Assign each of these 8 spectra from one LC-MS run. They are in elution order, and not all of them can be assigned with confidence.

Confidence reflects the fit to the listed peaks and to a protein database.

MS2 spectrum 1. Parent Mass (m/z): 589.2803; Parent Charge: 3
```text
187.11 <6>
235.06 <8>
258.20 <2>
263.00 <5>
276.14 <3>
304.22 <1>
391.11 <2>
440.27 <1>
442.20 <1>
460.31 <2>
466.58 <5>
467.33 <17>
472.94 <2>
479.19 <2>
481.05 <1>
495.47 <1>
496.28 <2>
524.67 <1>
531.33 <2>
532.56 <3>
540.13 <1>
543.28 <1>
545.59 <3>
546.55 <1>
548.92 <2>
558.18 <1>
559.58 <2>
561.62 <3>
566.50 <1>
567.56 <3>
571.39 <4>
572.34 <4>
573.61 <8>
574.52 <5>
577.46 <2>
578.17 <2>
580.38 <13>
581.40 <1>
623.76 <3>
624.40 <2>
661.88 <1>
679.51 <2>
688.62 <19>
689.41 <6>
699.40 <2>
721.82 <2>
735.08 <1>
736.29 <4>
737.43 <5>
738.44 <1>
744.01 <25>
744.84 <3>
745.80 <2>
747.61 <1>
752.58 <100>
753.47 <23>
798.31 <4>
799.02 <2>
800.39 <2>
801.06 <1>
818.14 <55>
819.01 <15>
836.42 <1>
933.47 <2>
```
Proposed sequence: MMQEVWLEKWEEK, probability 90%
Formula: C80H120N18O23S2
Share of listed intensity explained: 47%
Species: Trypanosoma brucei
Marked peaks:
```text
187.11 <6> (unknown)
235.06 <8> (a2)
258.20 <2> (unknown)
263.00 <5> (b2)
276.14 <3> (y2)
304.22 <1> (unknown)
391.11 <2> (unknown)
440.27 <1> (unknown)
442.20 <1> (unknown)
460.31 <2> (unknown)
466.58 <5> (unknown)
467.33 <17> (unknown)
472.94 <2> (unknown)
479.19 <2> (unknown)
481.05 <1> (unknown)
495.47 <1> (unknown)
496.28 <2> (unknown)
524.67 <1> (unknown)
531.33 <2> (unknown)
532.56 <3> (unknown)
540.13 <1> (unknown)
543.28 <1> (unknown)
545.59 <3> (unknown)
546.55 <1> (unknown)
548.92 <2> (unknown)
558.18 <1> (unknown)
559.58 <2> (unknown)
561.62 <3> (unknown)
566.50 <1> (unknown)
567.56 <3> (unknown)
571.39 <4> (unknown)
572.34 <4> (unknown)
573.61 <8> (unknown)
574.52 <5> (unknown)
577.46 <2> (unknown)
578.17 <2> (unknown)
580.38 <13> (unknown)
581.40 <1> (unknown)
623.76 <3> (y9^2)
624.40 <2> (unknown)
661.88 <1> (unknown)
679.51 <2> (unknown)
688.62 <19> (y10^2)
689.41 <6> (unknown)
699.40 <2> (unknown)
721.82 <2> (unknown)
735.08 <1> (unknown)
736.29 <4> (unknown)
737.43 <5> (unknown)
738.44 <1> (unknown)
744.01 <25> (unknown)
744.84 <3> (unknown)
745.80 <2> (unknown)
747.61 <1> (unknown)
752.58 <100> (y11^2)
753.47 <23> (unknown)
798.31 <4> (unknown)
799.02 <2> (unknown)
800.39 <2> (unknown)
801.06 <1> (unknown)
818.14 <55> (y12^2)
819.01 <15> (unknown)
836.42 <1> (unknown)
933.47 <2> (unknown)
```

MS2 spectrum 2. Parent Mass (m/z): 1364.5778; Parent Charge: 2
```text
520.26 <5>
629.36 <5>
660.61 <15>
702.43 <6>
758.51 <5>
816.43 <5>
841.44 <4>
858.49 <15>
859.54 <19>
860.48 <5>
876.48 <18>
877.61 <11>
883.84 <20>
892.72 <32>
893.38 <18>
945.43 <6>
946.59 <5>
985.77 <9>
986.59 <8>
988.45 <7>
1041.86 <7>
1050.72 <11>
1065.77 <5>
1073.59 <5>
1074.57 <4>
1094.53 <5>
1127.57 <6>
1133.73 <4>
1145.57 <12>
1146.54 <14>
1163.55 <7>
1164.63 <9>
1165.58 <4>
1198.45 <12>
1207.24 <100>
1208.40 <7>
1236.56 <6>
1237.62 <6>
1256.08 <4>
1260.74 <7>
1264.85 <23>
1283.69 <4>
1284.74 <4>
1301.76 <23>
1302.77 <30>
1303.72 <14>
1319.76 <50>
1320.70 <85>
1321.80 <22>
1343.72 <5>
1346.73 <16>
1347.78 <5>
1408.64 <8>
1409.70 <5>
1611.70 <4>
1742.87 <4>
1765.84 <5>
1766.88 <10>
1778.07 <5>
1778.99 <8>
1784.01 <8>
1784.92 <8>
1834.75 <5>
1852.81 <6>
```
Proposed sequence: no confident match

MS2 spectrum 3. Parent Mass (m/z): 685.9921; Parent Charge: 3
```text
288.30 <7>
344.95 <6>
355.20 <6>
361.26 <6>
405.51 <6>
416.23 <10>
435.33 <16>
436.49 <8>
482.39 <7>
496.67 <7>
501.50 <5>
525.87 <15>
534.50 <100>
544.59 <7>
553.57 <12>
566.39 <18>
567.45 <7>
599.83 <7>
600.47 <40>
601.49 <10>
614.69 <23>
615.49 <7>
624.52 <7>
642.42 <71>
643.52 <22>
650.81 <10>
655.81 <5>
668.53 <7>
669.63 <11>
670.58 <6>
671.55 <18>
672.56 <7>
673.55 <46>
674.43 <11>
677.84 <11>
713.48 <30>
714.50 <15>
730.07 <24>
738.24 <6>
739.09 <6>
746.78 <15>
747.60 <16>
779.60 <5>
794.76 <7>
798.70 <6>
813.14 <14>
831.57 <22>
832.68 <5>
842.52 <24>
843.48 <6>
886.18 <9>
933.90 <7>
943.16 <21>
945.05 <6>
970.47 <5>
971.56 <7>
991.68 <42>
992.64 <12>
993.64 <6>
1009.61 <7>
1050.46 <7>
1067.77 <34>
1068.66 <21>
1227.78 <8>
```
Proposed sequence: no confident match

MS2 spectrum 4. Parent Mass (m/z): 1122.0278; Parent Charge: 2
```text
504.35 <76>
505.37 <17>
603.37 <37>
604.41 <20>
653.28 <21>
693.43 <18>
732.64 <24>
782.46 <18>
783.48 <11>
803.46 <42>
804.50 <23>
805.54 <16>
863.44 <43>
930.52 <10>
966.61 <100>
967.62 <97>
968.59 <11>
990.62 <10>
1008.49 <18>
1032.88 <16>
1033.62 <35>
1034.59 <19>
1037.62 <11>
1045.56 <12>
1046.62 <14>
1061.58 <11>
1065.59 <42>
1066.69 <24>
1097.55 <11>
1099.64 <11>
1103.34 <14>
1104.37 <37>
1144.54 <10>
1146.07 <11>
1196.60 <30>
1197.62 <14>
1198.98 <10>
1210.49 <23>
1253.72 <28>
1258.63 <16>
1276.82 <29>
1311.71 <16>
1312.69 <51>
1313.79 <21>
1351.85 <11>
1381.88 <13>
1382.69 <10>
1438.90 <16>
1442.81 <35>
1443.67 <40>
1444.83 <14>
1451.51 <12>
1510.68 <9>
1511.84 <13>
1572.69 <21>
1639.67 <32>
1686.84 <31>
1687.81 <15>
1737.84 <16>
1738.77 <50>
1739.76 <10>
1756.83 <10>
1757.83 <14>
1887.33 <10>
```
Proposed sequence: MIAVMEDAEGYGIGIAESSTAK, probability 90%
Formula: C95H155N23O35S2
Share of listed intensity explained: 15%
Species: Trypanosoma brucei
Marked peaks:
```text
504.35 <76> (unknown)
505.37 <17> (unknown)
603.37 <37> (unknown)
604.41 <20> (unknown)
653.28 <21> (unknown)
693.43 <18> (y7)
732.64 <24> (unknown)
782.46 <18> (unknown)
783.48 <11> (unknown)
803.46 <42> (unknown)
804.50 <23> (unknown)
805.54 <16> (unknown)
863.44 <43> (y9)
930.52 <10> (unknown)
966.61 <100> (unknown)
967.62 <97> (unknown)
968.59 <11> (unknown)
990.62 <10> (unknown)
1008.49 <18> (unknown)
1032.88 <16> (unknown)
1033.62 <35> (y11)
1034.59 <19> (y11 13C)
1037.62 <11> (unknown)
1045.56 <12> (unknown)
1046.62 <14> (unknown)
1061.58 <11> (unknown)
1065.59 <42> (unknown)
1066.69 <24> (unknown)
1097.55 <11> (unknown)
1099.64 <11> (unknown)
1103.34 <14> (unknown)
1104.37 <37> (unknown)
1144.54 <10> (unknown)
1146.07 <11> (unknown)
1196.60 <30> (y12)
1197.62 <14> (y12 13C)
1198.98 <10> (unknown)
1210.49 <23> (b11)
1253.72 <28> (y13)
1258.63 <16> (unknown)
1276.82 <29> (unknown)
1311.71 <16> (unknown)
1312.69 <51> (unknown)
1313.79 <21> (unknown)
1351.85 <11> (unknown)
1381.88 <13> (unknown)
1382.69 <10> (y14)
1438.90 <16> (unknown)
1442.81 <35> (unknown)
1443.67 <40> (unknown)
1444.83 <14> (unknown)
1451.51 <12> (unknown)
1510.68 <9> (unknown)
1511.84 <13> (unknown)
1572.69 <21> (unknown)
1639.67 <32> (unknown)
1686.84 <31> (unknown)
1687.81 <15> (unknown)
1737.84 <16> (unknown)
1738.77 <50> (unknown)
1739.76 <10> (unknown)
1756.83 <10> (unknown)
1757.83 <14> (unknown)
1887.33 <10> (unknown)
```

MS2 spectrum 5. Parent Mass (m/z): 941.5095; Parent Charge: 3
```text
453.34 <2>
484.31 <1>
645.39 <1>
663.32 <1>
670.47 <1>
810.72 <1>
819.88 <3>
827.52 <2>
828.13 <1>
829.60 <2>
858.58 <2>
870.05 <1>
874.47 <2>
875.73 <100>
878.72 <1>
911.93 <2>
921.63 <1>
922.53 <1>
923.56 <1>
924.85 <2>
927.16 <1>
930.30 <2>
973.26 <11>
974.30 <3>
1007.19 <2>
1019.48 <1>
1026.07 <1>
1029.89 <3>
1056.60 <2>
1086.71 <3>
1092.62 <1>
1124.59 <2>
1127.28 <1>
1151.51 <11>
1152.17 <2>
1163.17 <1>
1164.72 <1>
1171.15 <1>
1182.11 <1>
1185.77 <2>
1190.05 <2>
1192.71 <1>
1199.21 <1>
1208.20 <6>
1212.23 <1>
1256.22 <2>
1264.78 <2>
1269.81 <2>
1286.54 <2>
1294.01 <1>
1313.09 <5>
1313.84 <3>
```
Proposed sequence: VVPLIENLFC[+57.0215]GQISSFVSTNQTLKK, probability 90%
Formula: C127H208N32O38S
Share of listed intensity explained: 65%
Species: Trypanosoma brucei
Marked peaks:
```text
453.34 <2> (unknown)
484.31 <1> (unknown)
645.39 <1> (unknown)
663.32 <1> (unknown)
670.47 <1> (unknown)
810.72 <1> (unknown)
819.88 <3> (y15^2)
827.52 <2> (unknown)
828.13 <1> (unknown)
829.60 <2> (unknown)
858.58 <2> (unknown)
870.05 <1> (unknown)
874.47 <2> (unknown)
875.73 <100> (y23^3)
878.72 <1> (unknown)
911.93 <2> (unknown)
921.63 <1> (unknown)
922.53 <1> (unknown)
923.56 <1> (unknown)
924.85 <2> (unknown)
927.16 <1> (unknown)
930.30 <2> (unknown)
973.26 <11> (y17^2)
974.30 <3> (unknown)
1007.19 <2> (unknown)
1019.48 <1> (unknown)
1026.07 <1> (unknown)
1029.89 <3> (y18^2)
1056.60 <2> (unknown)
1086.71 <3> (y19^2)
1092.62 <1> (unknown)
1124.59 <2> (unknown)
1127.28 <1> (unknown)
1151.51 <11> (y20^2)
1152.17 <2> (unknown)
1163.17 <1> (unknown)
1164.72 <1> (unknown)
1171.15 <1> (unknown)
1182.11 <1> (unknown)
1185.77 <2> (unknown)
1190.05 <2> (unknown)
1192.71 <1> (unknown)
1199.21 <1> (unknown)
1208.20 <6> (unknown)
1212.23 <1> (unknown)
1256.22 <2> (unknown)
1264.78 <2> (unknown)
1269.81 <2> (unknown)
1286.54 <2> (unknown)
1294.01 <1> (unknown)
1313.09 <5> (y23^2)
1313.84 <3> (unknown)
```

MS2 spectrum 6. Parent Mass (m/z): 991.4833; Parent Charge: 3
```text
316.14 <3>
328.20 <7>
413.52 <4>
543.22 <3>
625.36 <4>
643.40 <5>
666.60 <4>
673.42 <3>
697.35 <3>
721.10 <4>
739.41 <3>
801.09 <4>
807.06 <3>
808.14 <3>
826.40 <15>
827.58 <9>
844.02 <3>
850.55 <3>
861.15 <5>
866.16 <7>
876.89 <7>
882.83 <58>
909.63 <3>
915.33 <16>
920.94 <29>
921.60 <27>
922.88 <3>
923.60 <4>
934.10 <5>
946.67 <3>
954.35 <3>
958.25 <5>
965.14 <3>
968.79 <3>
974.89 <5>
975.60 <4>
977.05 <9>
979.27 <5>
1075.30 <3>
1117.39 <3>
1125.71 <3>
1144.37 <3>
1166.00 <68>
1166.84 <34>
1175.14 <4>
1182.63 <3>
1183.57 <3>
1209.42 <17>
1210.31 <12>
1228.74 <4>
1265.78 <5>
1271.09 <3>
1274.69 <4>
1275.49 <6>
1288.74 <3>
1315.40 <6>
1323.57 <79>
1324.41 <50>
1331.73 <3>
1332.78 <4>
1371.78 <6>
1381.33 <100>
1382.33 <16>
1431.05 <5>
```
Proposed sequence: LVDPMSPFLELSQLAGGDLYPGEAC[+57.0215]HR, probability 90%
Formula: C131H202N34O41S2
Share of listed intensity explained: 41%
Species: Trypanosoma brucei
Marked peaks:
```text
316.14 <3> (unknown)
328.20 <7> (b3)
413.52 <4> (unknown)
543.22 <3> (y4)
625.36 <4> (b6-H2O)
643.40 <5> (b6)
666.60 <4> (unknown)
673.42 <3> (unknown)
697.35 <3> (unknown)
721.10 <4> (unknown)
739.41 <3> (unknown)
801.09 <4> (unknown)
807.06 <3> (unknown)
808.14 <3> (unknown)
826.40 <15> (y7)
827.58 <9> (y7 13C)
844.02 <3> (unknown)
850.55 <3> (unknown)
861.15 <5> (unknown)
866.16 <7> (y16^2)
876.89 <7> (unknown)
882.83 <58> (y24^3)
909.63 <3> (unknown)
915.33 <16> (unknown)
920.94 <29> (y25^3)
921.60 <27> (unknown)
922.88 <3> (unknown)
923.60 <4> (unknown)
934.10 <5> (unknown)
946.67 <3> (unknown)
954.35 <3> (unknown)
958.25 <5> (unknown)
965.14 <3> (unknown)
968.79 <3> (unknown)
974.89 <5> (unknown)
975.60 <4> (unknown)
977.05 <9> (unknown)
979.27 <5> (unknown)
1075.30 <3> (unknown)
1117.39 <3> (unknown)
1125.71 <3> (unknown)
1144.37 <3> (unknown)
1166.00 <68> (y21^2)
1166.84 <34> (unknown)
1175.14 <4> (unknown)
1182.63 <3> (unknown)
1183.57 <3> (unknown)
1209.42 <17> (y22^2)
1210.31 <12> (unknown)
1228.74 <4> (unknown)
1265.78 <5> (unknown)
1271.09 <3> (unknown)
1274.69 <4> (unknown)
1275.49 <6> (unknown)
1288.74 <3> (unknown)
1315.40 <6> (unknown)
1323.57 <79> (y24^2)
1324.41 <50> (unknown)
1331.73 <3> (unknown)
1332.78 <4> (unknown)
1371.78 <6> (unknown)
1381.33 <100> (unknown)
1382.33 <16> (unknown)
1431.05 <5> (unknown)
```

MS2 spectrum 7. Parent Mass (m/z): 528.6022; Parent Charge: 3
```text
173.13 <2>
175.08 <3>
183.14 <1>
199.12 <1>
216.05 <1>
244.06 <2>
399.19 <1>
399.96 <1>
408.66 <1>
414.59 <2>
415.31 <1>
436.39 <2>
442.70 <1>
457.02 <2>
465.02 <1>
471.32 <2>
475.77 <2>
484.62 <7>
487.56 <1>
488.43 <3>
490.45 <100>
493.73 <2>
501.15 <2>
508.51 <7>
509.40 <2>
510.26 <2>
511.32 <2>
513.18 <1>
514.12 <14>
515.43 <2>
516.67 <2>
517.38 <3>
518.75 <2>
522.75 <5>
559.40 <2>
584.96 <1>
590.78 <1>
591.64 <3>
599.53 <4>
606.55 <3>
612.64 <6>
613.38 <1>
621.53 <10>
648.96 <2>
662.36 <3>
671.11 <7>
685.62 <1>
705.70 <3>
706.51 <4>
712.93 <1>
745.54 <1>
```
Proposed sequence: no reliable match

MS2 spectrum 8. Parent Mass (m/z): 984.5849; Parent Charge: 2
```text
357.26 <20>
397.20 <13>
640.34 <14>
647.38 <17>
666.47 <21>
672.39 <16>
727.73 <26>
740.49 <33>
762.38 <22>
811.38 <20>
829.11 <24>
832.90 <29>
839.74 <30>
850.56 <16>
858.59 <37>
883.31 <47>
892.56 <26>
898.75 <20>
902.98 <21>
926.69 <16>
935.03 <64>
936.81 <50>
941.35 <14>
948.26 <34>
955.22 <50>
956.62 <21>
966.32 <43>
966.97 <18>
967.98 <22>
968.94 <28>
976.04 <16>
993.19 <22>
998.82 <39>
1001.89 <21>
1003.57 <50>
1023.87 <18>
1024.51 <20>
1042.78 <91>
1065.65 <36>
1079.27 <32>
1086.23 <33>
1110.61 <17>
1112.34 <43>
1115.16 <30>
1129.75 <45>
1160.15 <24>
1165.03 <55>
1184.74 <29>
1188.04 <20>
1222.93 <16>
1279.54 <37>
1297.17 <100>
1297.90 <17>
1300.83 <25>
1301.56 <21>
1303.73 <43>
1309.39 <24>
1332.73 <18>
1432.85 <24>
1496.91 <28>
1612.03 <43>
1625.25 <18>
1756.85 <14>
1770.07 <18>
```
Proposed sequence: IVPLLGFVSALWTVDPLK, probability 90%
Formula: C97H154N20O23
Share of listed intensity explained: 21%
Species: Trypanosoma brucei
Marked peaks:
```text
357.26 <20> (y3)
397.20 <13> (unknown)
640.34 <14> (unknown)
647.38 <17> (unknown)
666.47 <21> (unknown)
672.39 <16> (y6)
727.73 <26> (unknown)
740.49 <33> (b7)
762.38 <22> (unknown)
811.38 <20> (unknown)
829.11 <24> (unknown)
832.90 <29> (unknown)
839.74 <30> (b8)
850.56 <16> (unknown)
858.59 <37> (y7)
883.31 <47> (unknown)
892.56 <26> (unknown)
898.75 <20> (unknown)
902.98 <21> (unknown)
926.69 <16> (b9)
935.03 <64> (unknown)
936.81 <50> (unknown)
941.35 <14> (unknown)
948.26 <34> (unknown)
955.22 <50> (unknown)
956.62 <21> (unknown)
966.32 <43> (unknown)
966.97 <18> (unknown)
967.98 <22> (unknown)
968.94 <28> (unknown)
976.04 <16> (unknown)
993.19 <22> (unknown)
998.82 <39> (unknown)
1001.89 <21> (unknown)
1003.57 <50> (unknown)
1023.87 <18> (unknown)
1024.51 <20> (unknown)
1042.78 <91> (y9)
1065.65 <36> (unknown)
1079.27 <32> (unknown)
1086.23 <33> (unknown)
1110.61 <17> (b11)
1112.34 <43> (unknown)
1115.16 <30> (unknown)
1129.75 <45> (y10)
1160.15 <24> (unknown)
1165.03 <55> (unknown)
1184.74 <29> (unknown)
1188.04 <20> (unknown)
1222.93 <16> (unknown)
1279.54 <37> (unknown)
1297.17 <100> (unknown)
1297.90 <17> (unknown)
1300.83 <25> (unknown)
1301.56 <21> (unknown)
1303.73 <43> (unknown)
1309.39 <24> (unknown)
1332.73 <18> (unknown)
1432.85 <24> (y13)
1496.91 <28> (b14)
1612.03 <43> (b15)
1625.25 <18> (unknown)
1756.85 <14> (unknown)
1770.07 <18> (unknown)
```

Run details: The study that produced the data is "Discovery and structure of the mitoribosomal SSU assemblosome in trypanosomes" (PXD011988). Species: Trypanosoma brucei brucei TREU927. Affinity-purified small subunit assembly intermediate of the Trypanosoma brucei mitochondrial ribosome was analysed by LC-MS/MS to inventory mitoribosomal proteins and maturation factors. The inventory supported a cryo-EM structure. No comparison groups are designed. Recorded for this sample: strain: TREU927; material: affinity-purified mitoribosomal small subunit assembly intermediate. Proteins were proteolysed with trypsin. Instrument | LTQ Orbitrap Elite. Fragments were measured at unit resolution, so match them within 0.5 m/z.